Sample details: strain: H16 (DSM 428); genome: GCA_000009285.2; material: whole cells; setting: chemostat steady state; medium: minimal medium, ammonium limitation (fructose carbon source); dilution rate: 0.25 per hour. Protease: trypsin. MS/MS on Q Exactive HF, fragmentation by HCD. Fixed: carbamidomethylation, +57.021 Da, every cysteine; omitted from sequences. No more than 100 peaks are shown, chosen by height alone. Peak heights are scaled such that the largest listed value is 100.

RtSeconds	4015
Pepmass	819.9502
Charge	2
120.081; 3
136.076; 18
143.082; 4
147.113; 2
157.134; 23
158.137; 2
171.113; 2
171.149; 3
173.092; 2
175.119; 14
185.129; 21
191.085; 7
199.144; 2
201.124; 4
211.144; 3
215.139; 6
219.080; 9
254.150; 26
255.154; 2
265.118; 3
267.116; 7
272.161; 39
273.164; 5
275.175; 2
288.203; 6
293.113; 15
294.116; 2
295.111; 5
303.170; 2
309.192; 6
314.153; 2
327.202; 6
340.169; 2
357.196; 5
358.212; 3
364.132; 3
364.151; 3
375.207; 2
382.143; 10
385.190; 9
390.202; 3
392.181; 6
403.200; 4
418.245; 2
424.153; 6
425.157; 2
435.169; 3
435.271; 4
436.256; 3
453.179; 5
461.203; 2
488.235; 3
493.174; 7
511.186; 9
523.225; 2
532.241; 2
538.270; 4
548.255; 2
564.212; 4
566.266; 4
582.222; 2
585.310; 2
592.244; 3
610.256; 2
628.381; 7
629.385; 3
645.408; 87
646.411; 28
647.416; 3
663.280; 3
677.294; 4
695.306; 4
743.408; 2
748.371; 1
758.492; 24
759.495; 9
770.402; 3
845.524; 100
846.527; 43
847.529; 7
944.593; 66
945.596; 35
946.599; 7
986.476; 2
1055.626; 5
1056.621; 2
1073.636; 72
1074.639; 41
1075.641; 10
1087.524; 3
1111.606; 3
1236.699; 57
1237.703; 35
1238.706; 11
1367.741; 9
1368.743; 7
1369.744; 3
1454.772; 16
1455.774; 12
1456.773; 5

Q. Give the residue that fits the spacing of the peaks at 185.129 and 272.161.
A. The spacing of 87.032 matches serine (S), whose residue mass is 87.032.

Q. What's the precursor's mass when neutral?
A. 1637.886 Da, the result of (m/z minus 1.00728) times 2.

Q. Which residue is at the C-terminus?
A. Arginine, symbol R.

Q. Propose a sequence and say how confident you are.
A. ALSMYEVSIPLFIR (almost certain, 99%)

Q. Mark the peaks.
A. 845.524 y7, 645.408 y5, 1073.636 y9, 944.593 y8, 1236.699 y10, 846.527 y7 isotope, 1074.639 y9 isotope, 272.161 b3, 1237.703 y10 isotope, 945.596 y8 isotope, 646.411 y5 isotope, 254.150 b3-H2O, 758.492 y6, 157.134 a2, 185.129 b2, 136.076 imm Y, 1454.772 y12, 293.113 YE internal, 175.119 y1, 1455.774 y12 isotope, 1238.706 y10 2nd isotope, 1075.641 y9 2nd isotope, 382.143 SMY internal, 1367.741 y11, 759.495 y6 isotope, 219.080 SM internal, 385.190 b4-H2O, 511.186 SMYE internal, 847.529 y7 2nd isotope, 946.599 y8 2nd isotope, 1368.743 y11 isotope, 191.085 SM-CO internal, 628.381 y5-NH3, 267.116 MY-CO internal, 424.153 MYE internal, 288.203 y2, 392.181 YEV internal, 1456.773 y12 2nd isotope, 273.164 b3 isotope, 1055.626 y9-H2O, 295.111 MY internal, 538.270 a5, 201.124 LS internal, 403.200 b4, 435.271 y3, 695.306 b6, 566.266 b5, 677.294 b6-H2O, 120.081 imm F, 647.416 y5 2nd isotope, 211.144 IP internal, 265.118 YE-CO internal, 358.212 PLF internal, 629.385 y5-NH3 isotope, 1369.744 y11 2nd isotope, 364.132 SMY-H2O internal, 1056.621 y9-H2O isotope, 255.154 b3-H2O isotope, 294.116 YE internal isotope, 158.137 a2 isotope, 548.255 b5-H2O, 375.207 a4, 418.245 y3-NH3, 523.225 MYEV internal, 425.157 MYE internal isotope

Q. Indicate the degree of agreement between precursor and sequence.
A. The calculated value is m/z 819.9498, and the resulting error is +0.5 ppm.

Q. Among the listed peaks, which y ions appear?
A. y1, y2, y3, y5, y6, y7, y8, y9, y10, y11 and y12.

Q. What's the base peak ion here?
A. Ion: y7. m/z: 845.524. Corresponds to the last 7 residues (SIPLFIR), charge 1+.